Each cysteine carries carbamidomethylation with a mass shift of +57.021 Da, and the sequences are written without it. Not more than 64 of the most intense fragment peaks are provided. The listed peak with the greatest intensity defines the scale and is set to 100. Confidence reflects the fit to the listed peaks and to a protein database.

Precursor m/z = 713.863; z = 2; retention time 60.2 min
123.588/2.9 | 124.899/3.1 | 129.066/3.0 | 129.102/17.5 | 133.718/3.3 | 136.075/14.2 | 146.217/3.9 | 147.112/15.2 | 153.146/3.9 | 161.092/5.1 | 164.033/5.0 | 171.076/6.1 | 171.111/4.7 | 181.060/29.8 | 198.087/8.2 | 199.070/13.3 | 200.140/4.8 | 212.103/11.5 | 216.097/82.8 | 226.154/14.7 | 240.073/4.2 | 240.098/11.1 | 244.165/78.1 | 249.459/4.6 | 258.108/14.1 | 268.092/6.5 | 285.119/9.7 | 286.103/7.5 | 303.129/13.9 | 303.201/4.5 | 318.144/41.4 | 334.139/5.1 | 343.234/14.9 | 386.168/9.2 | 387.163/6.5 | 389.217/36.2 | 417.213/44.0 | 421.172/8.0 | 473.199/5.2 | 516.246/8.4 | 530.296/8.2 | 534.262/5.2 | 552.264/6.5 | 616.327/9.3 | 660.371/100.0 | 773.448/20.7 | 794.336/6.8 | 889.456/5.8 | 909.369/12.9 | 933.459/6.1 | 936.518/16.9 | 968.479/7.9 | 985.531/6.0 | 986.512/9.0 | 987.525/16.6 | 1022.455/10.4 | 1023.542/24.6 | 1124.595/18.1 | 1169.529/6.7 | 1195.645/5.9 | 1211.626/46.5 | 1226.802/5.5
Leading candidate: SQSTSYLPGYVPK, 0.99
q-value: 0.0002
Protein: Large ribosomal subunit protein bL21m (MRPL21, Q7Z2W9)
Residues: 41-53
Organism: Homo sapiens
Observed mass: 1425.711 Da
Fragment annotation:
660.371	y6
216.097	b2
244.165	y2
1211.626	y11
417.213	internal-PGYV
318.144	internal-PGY
1023.542	y9
773.448	y7
1124.595	y10
129.102	y1-H2O
936.518	y8
147.112	y1
343.234	y3
226.154	y2-H2O
136.075	Y immonium
303.129	b3
199.070	b2-NH3
285.119	b3-H2O
386.168	b4-H2O
198.087	b2-H2O
286.103	b3-NH3
473.199	b5-H2O

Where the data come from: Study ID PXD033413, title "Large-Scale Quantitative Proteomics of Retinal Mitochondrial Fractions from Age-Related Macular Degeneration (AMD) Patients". The sample is from Homo sapiens. Experimental condition: material: retinal pigment epithelium, organelle-enriched fraction; clinical group: early AMD (Minnesota Grading System stage 2). Peptides were produced with trypsin as the protease. Acquisition instrument: Orbitrap Fusion Lumos.